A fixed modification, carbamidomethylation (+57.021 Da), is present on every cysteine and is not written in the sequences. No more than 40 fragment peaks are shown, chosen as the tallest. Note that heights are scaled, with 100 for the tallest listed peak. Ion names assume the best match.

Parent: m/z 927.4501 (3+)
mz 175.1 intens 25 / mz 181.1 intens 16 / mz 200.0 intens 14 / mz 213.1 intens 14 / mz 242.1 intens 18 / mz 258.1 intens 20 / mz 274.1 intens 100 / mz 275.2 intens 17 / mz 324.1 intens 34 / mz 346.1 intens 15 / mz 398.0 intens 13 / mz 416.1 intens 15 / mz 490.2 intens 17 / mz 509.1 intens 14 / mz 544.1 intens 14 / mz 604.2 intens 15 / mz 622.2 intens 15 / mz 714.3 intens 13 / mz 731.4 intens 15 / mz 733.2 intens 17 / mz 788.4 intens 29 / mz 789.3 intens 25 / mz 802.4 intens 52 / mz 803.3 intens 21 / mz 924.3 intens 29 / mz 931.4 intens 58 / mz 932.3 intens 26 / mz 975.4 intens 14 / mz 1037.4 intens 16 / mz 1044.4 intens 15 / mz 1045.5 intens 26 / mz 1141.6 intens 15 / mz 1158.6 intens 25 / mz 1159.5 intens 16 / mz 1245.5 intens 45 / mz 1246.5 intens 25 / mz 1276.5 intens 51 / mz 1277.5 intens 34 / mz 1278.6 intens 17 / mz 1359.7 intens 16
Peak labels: none
Top candidate: unassigned
Observed mass: 2779.328 Da

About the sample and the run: Proteins were cut into peptides with trypsin. Fragmentation: HCD. Fragment tolerance: 0.5 m/z.